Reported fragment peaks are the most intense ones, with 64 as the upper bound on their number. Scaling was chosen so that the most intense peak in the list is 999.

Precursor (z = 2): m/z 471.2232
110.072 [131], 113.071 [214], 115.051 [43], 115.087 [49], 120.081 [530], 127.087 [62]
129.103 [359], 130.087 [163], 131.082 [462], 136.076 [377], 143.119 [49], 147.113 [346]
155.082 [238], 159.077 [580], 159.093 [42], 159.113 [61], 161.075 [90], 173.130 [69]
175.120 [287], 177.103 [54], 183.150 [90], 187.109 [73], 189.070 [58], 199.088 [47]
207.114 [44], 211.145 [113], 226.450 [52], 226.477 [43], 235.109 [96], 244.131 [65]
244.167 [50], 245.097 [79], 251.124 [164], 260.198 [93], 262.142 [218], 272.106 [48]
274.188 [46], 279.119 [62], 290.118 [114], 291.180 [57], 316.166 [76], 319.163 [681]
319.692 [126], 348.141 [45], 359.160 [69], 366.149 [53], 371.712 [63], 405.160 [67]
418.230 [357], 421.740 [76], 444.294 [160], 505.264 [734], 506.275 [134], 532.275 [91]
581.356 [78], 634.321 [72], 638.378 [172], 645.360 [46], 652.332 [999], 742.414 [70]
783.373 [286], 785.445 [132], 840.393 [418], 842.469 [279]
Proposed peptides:
* TGMFSVGDK, probability 0.99
PTMs: none | Chemical formula: C40H64N10O14S | Precursor mass error: -0.6 ppm | Cleavages seen: 8 of 8 | Order not fixed by the main ion series: none
Identified fragments: 120.08 [imm F] | 129.10 [y1-H2O] | 130.09 [y1-NH3] | 131.08 [a2] | 147.11 [y1] | 159.08 [b2] | 159.11 [internal SV-CO] | 161.08 [internal GM-CO] | 187.11 [internal SV] | 189.07 [internal GM] | 207.11 [internal FS-CO] | 235.11 [internal FS] | 244.13 [y2-H2O] | 251.12 [internal MF-CO] | 262.14 [y2] | 272.11 [b3-H2O] | 279.12 [internal MF] | 290.12 [b3] | 319.16 [y3] | 348.14 [internal MFS-H2O] | 359.16 [internal SVGD] | 366.15 [internal MFS] | 418.23 [y4] | 505.26 [y5] | 634.32 [y6-H2O] | 652.33 [y6] | 783.37 [y7] | 840.39 [y8]

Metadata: Digestion: trypsin. Fragmentation by HCD.